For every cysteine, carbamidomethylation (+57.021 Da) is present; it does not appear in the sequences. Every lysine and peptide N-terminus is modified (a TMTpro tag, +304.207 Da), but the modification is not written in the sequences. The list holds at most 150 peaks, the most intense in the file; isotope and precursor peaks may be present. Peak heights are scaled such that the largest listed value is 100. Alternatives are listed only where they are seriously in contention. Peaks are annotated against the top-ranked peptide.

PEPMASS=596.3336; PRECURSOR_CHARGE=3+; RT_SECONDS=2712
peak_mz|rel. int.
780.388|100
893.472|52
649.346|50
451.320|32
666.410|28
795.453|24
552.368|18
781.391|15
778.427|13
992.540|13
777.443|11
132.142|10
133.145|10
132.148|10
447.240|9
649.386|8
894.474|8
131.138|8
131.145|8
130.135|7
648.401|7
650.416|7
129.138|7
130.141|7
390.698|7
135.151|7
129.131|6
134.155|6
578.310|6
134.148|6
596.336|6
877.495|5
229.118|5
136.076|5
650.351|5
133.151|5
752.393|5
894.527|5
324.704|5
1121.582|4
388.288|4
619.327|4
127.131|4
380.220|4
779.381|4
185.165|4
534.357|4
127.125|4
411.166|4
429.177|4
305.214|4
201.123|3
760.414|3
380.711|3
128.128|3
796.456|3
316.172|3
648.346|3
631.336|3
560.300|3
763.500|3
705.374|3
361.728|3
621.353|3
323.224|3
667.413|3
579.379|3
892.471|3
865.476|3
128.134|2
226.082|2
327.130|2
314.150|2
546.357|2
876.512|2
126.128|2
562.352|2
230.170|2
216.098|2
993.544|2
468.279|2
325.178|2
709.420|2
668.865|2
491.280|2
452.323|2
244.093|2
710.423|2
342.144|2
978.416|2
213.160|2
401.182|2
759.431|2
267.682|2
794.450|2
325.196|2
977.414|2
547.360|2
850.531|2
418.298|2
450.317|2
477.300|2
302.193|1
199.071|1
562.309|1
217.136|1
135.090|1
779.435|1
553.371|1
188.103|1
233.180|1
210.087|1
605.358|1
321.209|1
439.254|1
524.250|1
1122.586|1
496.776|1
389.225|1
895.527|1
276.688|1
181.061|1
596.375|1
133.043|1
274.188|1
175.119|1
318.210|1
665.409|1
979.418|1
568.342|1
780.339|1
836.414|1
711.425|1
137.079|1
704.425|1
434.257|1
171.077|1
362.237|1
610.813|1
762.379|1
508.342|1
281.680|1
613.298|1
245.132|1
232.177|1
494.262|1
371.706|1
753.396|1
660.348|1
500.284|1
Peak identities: 451.320 y(1) +K; 552.368 y(2) +T; 276.688 y(2)++; 666.410 y(3) +N; 795.453 y(4) +E; 894.527 y(5) +V; 362.237 b(1) +G; 491.280 b(2) +E; 578.310 b(3) +S; 649.346 b(4) +A; 780.388 b(5) +M; 893.472 b(6) +L; 992.540 b(7) +V; 1121.582 b(8) +E; 534.357 y(2)-H2O; 267.682 y(2)-H2O++; 648.401 y(3)-H2O; 649.386 y(3)-NH3; 324.704 y(3)-H2O++; 325.196 y(3)-NH3++; 777.443 y(4)-H2O; 778.427 y(4)-NH3; 389.225 y(4)-H2O++; 876.512 y(5)-H2O; 877.495 y(5)-NH3; 439.254 y(5)-NH3++; 560.300 b(3)-H2O; 631.336 b(4)-H2O; 762.379 b(5)-H2O; 621.353 a(4); 752.393 a(5); 865.476 a(6); 596.336 precursor+++; 185.165 int(LV-CO); 188.103 int(NT-CO); 201.123 int(VE-CO); 213.160 int(LV); 216.098 int(NT); 217.136 int(ML-CO); 226.082 int(EN-H2O); 229.118 int(VE); 244.093 int(EN); 245.132 int(ML); 316.172 int(AML); 305.214 intact tag; 126.128 reporter; 127.125 reporter; 127.131 reporter; 128.128 reporter; 128.134 reporter; 129.131 reporter; 129.138 reporter; 130.135 reporter; 130.141 reporter; 131.138 reporter; 131.145 reporter; 132.142 reporter; 132.148 reporter; 133.145 reporter; 133.151 reporter; 134.148 reporter; 134.155 reporter; 135.151 reporter; 452.323 y(1) 13C; 553.371 y(2) 13C; 650.351 b(4) 13C; 667.413 y(3) 13C; 753.396 a(5) 13C; 779.435 y(4)-NH3 13C; 781.391 b(5) 13C; 796.456 y(4) 13C; 894.474 b(6) 13C; 895.527 y(5) 13C; 993.544 b(7) 13C; 1122.586 b(8) 13C
Shortlist:
1. GESAMLVENTK (confidence 0.99)
Calculated monoisotopic mass: 1785.9792 Da
Precursor mass error: -0.1 ppm
Intensity explained: 80%
Organism: Mus musculus
Neutral mass: 1785.979 Da
Stretches of unproven order: none

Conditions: The sample was obtained from Mus musculus. Peptides were produced with trypsin as the protease. Tandem mass spectra were obtained by HCD.